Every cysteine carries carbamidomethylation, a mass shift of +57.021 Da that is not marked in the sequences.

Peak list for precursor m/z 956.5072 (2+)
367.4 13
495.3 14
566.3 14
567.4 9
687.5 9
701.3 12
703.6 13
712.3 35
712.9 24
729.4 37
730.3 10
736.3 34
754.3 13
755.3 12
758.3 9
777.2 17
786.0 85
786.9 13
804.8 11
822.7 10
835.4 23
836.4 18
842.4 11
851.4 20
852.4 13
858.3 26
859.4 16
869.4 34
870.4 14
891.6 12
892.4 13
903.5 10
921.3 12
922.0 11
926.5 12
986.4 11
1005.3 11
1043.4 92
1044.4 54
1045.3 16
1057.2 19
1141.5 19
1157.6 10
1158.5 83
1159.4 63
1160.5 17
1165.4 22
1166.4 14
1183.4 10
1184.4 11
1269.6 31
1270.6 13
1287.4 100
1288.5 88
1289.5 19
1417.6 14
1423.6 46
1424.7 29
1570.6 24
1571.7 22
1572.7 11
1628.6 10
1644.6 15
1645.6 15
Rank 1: ELVFK(+8)EDGQEYAQVIK(+8)
Certainty: 0.99
Elemental formula: C74[13C]12H134N16[15N]4O28
Calculated mass: 1910.9960 Da
Mass error: +2.0 ppm
Intensity explained: 70%
Order taken from the database: E1-L2, Q13-V14, I15-K16
Peak labels: 495.3 = y4; 566.3 = y5; 712.3 = y12++ or y6-NH3; 729.4 = y6; 730.3 = y6 iso1; 736.3 = b6-H2O; 754.3 = b6; 786.0 = y13++; 835.4 = y14++; 851.4 = b7-H2O; 858.3 = y7; 859.4 = y7 iso1; 869.4 = b7; 870.4 = b7 iso1; 986.4 = y8; 1043.4 = y9; 1044.4 = y9 iso1; 1158.5 = y10; 1159.4 = y10 iso1; 1165.4 = b10-H2O; 1183.4 = b10; 1287.4 = y11; 1288.5 = y11 iso1; 1417.6 = b12; 1423.6 = y12; 1424.7 = y12 iso1; 1570.6 = y13; 1571.7 = y13 iso1; 1644.6 = b14; 1645.6 = b14 iso1

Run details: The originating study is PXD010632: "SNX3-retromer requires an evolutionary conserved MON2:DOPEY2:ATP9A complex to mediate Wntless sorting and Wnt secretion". This sample is of Homo sapiens origin. Cleaved with trypsin. Peptides were fragmented with CID and the spectra were recorded on LTQ Orbitrap Velos. Fragment tolerance: 0.5 m/z.